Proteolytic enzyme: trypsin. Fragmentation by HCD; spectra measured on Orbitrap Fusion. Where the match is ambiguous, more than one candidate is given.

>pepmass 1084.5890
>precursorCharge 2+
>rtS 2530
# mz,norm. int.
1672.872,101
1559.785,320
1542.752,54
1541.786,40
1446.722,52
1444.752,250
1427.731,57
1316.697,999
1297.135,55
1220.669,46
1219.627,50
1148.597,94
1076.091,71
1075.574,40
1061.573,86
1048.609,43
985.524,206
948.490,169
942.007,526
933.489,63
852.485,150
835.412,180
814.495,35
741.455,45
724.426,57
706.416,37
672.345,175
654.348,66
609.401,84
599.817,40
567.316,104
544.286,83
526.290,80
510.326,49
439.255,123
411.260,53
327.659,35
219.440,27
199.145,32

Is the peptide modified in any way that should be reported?
No modifications to list.

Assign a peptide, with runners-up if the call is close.
VVSPLLDQPASLLYGAGTGGPR
Probability: 0.99

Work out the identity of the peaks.
b2+ 199.145
internal SPLL 411.260
internal PLLD 439.255
y6+ 544.286
internal PLLDQ 567.316
b6+ 609.401
y8+ 672.345
b7-H2O+ 706.416
b7+ 724.426
y9+ 835.412
b8+ 852.485
y19-NH3++ 933.489
y19++ 942.007
y10+ 948.490
y20++ 985.524
y11+ 1061.573
y12+ 1148.597
y14+ 1316.697
y15-NH3+ 1427.731
y15+ 1444.752
y16-H2O+ 1541.786
y16-NH3+ 1542.752
y16+ 1559.785
y17+ 1672.872

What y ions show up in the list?
y6, y8, y9, y10, y11, y12, y14, y15, y16, y17, y19 and y20.